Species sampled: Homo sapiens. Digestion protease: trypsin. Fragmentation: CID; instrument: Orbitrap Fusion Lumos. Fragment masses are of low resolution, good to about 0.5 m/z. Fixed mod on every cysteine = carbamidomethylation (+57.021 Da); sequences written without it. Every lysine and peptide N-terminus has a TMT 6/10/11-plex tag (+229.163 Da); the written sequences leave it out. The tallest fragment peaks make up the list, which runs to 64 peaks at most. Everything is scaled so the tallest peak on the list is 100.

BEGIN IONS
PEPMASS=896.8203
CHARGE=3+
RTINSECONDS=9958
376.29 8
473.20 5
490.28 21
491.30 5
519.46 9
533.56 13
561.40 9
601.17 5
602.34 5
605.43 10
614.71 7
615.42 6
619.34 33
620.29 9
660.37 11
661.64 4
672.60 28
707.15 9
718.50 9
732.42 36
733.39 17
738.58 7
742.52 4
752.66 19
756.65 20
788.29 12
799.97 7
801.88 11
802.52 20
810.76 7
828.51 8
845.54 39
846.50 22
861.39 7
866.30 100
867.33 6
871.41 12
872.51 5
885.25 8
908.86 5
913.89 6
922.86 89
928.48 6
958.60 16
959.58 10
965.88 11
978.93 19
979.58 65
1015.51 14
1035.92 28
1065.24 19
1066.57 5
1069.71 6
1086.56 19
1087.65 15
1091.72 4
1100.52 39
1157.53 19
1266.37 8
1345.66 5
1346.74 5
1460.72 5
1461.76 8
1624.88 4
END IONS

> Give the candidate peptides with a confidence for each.
ILASQEGHYDCVQILLENK [99%]

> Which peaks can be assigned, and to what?
376.29 -> y1; 490.28 -> y2; 619.34 -> y3; 732.42 -> y4; 845.54 -> y5; 958.60 -> y6; 1086.56 -> y7; 1345.66 -> y9; 1460.72 -> y10; 742.52 -> b5; 871.41 -> b6; 928.48 -> b7; 533.56 -> b8++; 614.71 -> b9++; 672.60 -> b10++; 752.66 -> b11++; 801.88 -> b12++; 866.30 -> b13++; 922.86 -> b14++; 978.93 -> b15++; 1035.92 -> b16++; 1100.52 -> b17++; 1157.53 -> b18++; 473.20 -> y2-NH3; 828.51 -> y5-NH3; 1069.71 -> y7-NH3; 491.30 -> y2 isotope; 620.29 -> y3 isotope; 733.39 -> y4 isotope; 846.50 -> y5 isotope; 872.51 -> b6 isotope; 959.58 -> y6 isotope; 1087.65 -> y7 isotope; 1346.74 -> y9 isotope

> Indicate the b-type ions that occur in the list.
b5, b6, b7, b8, b9, b10, b11, b12, b13, b14, b15, b16, b17 and b18.

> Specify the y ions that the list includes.
y1, y2, y3, y4, y5, y6, y7, y9 and y10.